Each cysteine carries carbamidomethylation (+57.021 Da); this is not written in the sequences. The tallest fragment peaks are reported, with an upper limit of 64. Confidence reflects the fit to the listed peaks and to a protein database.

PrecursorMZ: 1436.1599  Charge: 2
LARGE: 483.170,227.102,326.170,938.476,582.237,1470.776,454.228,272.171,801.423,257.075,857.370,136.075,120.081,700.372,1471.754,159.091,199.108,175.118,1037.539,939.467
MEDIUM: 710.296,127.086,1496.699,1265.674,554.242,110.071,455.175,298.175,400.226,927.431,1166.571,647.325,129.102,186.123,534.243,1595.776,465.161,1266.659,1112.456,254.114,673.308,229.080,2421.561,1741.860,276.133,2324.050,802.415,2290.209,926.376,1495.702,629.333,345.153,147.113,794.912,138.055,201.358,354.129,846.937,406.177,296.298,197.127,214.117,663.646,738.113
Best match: [+26.0157]-DDPEVQFSWFVDDVEVHTAQTQPR, 0.90
Mods: an acetaldehyde adduct on the N-terminus
Monoisotopic mass: 2870.3148 Da
Intensity explained: 70%
Measured neutral mass: 2870.305 Da
Fragment assignments:
483.17 b4
227.10 int. PE
326.17 int. PEV
938.48 y8
582.24 b5
454.23 int. PEVQ
272.17 y2
801.42 y7
257.08 b2
857.37 b7
120.08 immonium F
700.37 y6
159.09 immonium W
199.11 int. PE-CO
175.12 y1
1037.54 y9
710.30 b6
1265.67 y11
554.24 a5
110.07 immonium H
455.18 a4
400.23 y3
1166.57 y10
465.16 b4-H2O
1112.46 b9-H2O
229.08 a2
1741.86 y15
276.13 int. QF
926.38 b8-H2O
1495.70 y13
629.33 y5
354.13 b3

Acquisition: Proteins were proteolysed with trypsin. Spectra were recorded on Q Exactive using HCD fragmentation.